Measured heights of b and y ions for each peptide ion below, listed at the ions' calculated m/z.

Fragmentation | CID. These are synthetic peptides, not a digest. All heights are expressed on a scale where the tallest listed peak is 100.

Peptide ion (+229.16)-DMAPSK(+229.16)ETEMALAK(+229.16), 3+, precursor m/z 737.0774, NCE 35
345.197	83	b1
376.276	100	y1
446.262	6	y6^2
447.313	44	y2
476.238	22	b2
496.786	11	y7^2
544.812	22	b6^2
547.275	22	b3
560.397	28	y3
561.307	28	y8^2
609.334	39	b7^2
631.434	22	y4
644.328	17	b4
659.857	78	b8^2
724.379	94	b9^2
731.360	6	b5
762.474	33	y5
783.452	11	y10^2
789.899	50	b10^2
825.418	78	b11^2
831.979	56	y11^2
867.497	50	y12^2
881.960	67	b12^2
891.517	17	y6
917.478	56	b13^2
933.017	56	y13^2
992.565	17	y7
1121.607	11	y8
1318.708	61	b8

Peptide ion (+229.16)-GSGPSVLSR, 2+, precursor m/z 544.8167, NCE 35
175.119	22	y1
262.151	6	y2
287.192	9	b1
358.208	23	y7^2
374.224	18	b2
375.235	9	y3
401.725	1	y8^2
431.245	18	b3
474.303	5	y4
528.298	3	b4
561.336	2	y5
615.330	29	b5
658.388	18	y6
714.398	100	b6
715.410	49	y7
802.442	18	y8
827.482	67	b7
914.514	52	b8

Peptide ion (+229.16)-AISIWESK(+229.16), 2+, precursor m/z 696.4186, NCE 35
301.207	33	b1
376.276	83	y1
414.291	67	b2
463.308	83	y2
489.777	33	y6^2
501.323	83	b3
592.350	17	y3
614.407	67	b4
778.430	100	y4
800.487	67	b5
891.514	33	y5
929.529	33	b6
978.546	50	y6
1016.561	33	b7
1091.630	33	y7

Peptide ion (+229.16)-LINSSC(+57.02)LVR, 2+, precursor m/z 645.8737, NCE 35
274.187	4	y2
343.254	65	b1
387.271	5	y3
456.338	36	b2
474.750	6	y8^2
547.302	6	y4
570.381	26	b3
634.334	10	y5
657.413	12	b4
721.366	20	y6
744.445	15	b5
835.409	64	y7
904.476	41	b6
948.493	100	y8
1017.560	53	b7
1116.628	46	b8

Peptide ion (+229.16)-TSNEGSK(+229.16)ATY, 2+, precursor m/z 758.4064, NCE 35
331.218	12	b1
418.250	8	b2
532.293	13	b3
549.785	13	y8^2
581.827	56	b7^2
617.346	71	b8^2
661.335	37	b4
667.869	100	b9^2
711.424	13	y4
718.357	14	b5
798.456	6	y5
805.389	9	b6
855.477	47	y6
984.520	13	y7
1098.563	13	y8
1185.595	26	y9
1233.684	1	b8

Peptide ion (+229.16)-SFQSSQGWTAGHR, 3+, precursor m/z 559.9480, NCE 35
175.119	11	y1
271.146	6	y5^2
312.178	3	y2
317.202	5	b1
364.185	6	y6^2
369.199	25	y3
392.696	16	y7^2
440.236	44	y4
456.725	2	y8^2
464.271	17	b2
500.241	15	y9^2
541.284	100	y5
543.757	27	y10^2
592.329	38	b3
607.787	2	y11^2
679.361	30	b4
681.321	5	y12^2
727.363	22	y6
752.363	42	b12^2
766.393	31	b5
784.385	60	y7
894.452	18	b6
912.443	9	y8
951.473	25	b7
1086.508	1	y10
1137.553	2	b8

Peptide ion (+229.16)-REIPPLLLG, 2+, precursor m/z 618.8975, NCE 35
189.123	1	y2
363.229	3	b4^2
386.271	3	b1
411.755	8	b5^2
468.297	28	b6^2
515.314	6	b2
524.839	100	b7^2
581.381	70	b8^2
609.397	12	y6
628.398	8	b3
722.481	2	y7
725.451	1	b4
935.588	13	b6
1048.672	14	b7

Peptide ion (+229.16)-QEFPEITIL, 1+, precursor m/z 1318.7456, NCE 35
459.318	5	y4
487.271	31	b2
634.340	74	b3
685.413	3	y6
731.393	5	b4
832.482	12	y7
860.435	71	b5
973.519	93	b6
1074.567	80	b7
1187.651	100	b8